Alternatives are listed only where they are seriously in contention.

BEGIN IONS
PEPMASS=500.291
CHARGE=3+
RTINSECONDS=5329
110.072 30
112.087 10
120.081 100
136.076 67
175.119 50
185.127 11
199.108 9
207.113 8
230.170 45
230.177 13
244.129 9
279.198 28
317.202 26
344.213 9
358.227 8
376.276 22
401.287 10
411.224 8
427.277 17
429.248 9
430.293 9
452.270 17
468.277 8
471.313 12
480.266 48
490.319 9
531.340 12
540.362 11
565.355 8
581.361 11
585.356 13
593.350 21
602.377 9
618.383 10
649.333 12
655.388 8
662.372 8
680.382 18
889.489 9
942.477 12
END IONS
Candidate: [TMT6plex]-SYISFDILRR (very high)
Matched intensity: 67%; Cleavages seen: 6 of 9; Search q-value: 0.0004; Protein match: Cysteine--tRNA ligase, cytoplasmic (CARS1, P49589); Order taken from the database: F5-D6, I7-R9
Ion assignments: 112.09 is immonium R-NH3, 120.08 is immonium F, 136.08 is immonium Y, 175.12 is y1, 230.17 is cleaved tag, 279.20 is y4(2+), 317.20 is b1, 427.28 is y3-NH3, 452.27 is a2, 480.27 is b2, 540.36 is y4-NH3, 565.36 is a3, 593.35 is b3, 655.39 is y5-NH3, 662.37 is b4-H2O, 680.38 is b4, 889.49 is y7-NH3, 942.48 is b6

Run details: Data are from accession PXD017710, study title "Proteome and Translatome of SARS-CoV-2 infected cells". The material is from Homo sapiens. Conditions of this sample: run type: fraction series; material: cells; fraction: 7. Digestion of the proteins employed trypsin. Setup: Q Exactive HF, HCD.